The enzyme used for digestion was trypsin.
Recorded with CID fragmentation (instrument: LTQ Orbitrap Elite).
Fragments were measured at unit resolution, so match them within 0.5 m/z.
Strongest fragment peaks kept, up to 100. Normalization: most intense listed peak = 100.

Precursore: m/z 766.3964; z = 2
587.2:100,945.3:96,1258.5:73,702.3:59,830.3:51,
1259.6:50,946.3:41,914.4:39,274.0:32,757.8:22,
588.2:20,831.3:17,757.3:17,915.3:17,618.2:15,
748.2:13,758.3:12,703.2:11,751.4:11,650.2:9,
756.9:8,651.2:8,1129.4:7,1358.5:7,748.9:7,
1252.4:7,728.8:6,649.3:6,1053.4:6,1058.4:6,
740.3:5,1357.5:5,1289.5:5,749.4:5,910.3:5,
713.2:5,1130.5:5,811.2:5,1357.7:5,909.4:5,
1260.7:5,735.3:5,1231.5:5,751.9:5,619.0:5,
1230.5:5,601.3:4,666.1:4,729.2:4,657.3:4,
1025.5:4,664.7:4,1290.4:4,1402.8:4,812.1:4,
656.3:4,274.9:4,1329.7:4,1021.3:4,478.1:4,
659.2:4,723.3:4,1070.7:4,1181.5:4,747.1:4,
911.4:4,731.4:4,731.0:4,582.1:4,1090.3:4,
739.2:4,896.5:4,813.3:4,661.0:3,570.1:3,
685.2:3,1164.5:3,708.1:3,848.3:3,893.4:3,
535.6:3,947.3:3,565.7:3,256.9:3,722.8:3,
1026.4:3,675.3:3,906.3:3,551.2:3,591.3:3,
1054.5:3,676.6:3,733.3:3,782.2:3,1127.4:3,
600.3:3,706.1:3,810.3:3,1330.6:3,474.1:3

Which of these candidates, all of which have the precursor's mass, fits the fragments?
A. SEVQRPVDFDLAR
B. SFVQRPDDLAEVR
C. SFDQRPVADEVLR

It is B, SFVQRPDDLAEVR. Totals of matched b and y ions: 7 for A, 18 for B and 8 for C.

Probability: 99%
Fragment annotation: 274.0 is y2, 474.1 is y4, 587.2 is y5, 702.3 is y6, 914.4 is y8, 618.2 is b5, 830.3 is b7, 945.3 is b8, 1058.4 is b9, 1129.4 is b10, 1258.5 is b11, 1357.7 is b12, 1181.5 is y10-NH3, 600.3 is b5-H2O, 601.3 is b5-NH3, 1230.5 is a11, 757.3 is precursor-H2O++, 588.2 is y5 isotope, 619.0 is b5 isotope, 703.2 is y6 isotope, 831.3 is b7 isotope, 915.3 is y8 isotope, 946.3 is b8 isotope, 1130.5 is b10 isotope, 1259.6 is b11 isotope